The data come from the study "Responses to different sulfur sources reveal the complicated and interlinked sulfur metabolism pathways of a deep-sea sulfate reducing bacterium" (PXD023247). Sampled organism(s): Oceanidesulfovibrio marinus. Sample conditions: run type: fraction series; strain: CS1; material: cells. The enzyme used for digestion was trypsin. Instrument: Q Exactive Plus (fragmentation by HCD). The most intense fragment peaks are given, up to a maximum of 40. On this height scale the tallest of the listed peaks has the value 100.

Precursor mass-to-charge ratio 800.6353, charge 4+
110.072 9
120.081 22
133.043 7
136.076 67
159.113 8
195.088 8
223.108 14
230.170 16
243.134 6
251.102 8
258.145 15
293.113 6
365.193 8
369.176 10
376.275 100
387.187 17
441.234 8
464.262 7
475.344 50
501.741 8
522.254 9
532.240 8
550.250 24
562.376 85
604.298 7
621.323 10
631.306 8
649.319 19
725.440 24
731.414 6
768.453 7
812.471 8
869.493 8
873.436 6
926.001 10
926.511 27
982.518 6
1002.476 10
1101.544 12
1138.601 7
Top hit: SGLEYVPC[Carbamidomethyl]K[TMT6plex]EEEVC[Carbamidomethyl]C[Carbamidomethyl]GFGGSYSVK[TMT6plex], probability 90%
PTMs: carbamidomethylation on C8, a TMT 6/10/11-plex tag on K9, carbamidomethylation on C14, carbamidomethylation on C15 and a TMT 6/10/11-plex tag on K24
Chemical formula: C133[13C]8H217N31[15N]2O45S3
Error: +1.4 ppm
Matched intensity: 84%
Bonds covered: 11 of 23
Neutral mass: 3198.512 Da
Order not shown by the fragments: S1-L3, P7-F17
Ions assigned: 120.081: immonium F, 133.043: immonium C(cam), 136.076: immonium Y, 223.108: int. SY-CO, 230.170: intact tag, 243.134: int. LE, 251.102: int. SY, 258.145: b3, 293.113: int. EY, 369.176: b4-H2O, 376.275: y1, 387.187: b4, 475.344: y2, 522.254: a5, 532.240: b5-H2O, 550.250: b5, 562.376: y3, 621.323: a6, 631.306: b6-H2O, 649.319: b6, 725.440: y4, 812.471: y5, 869.493: y6, 873.436: int. PC[Carbamidomethyl]K[TMT6plex]EE, 926.511: y7, 1002.476: int. PC[Carbamidomethyl]K[TMT6plex]EEE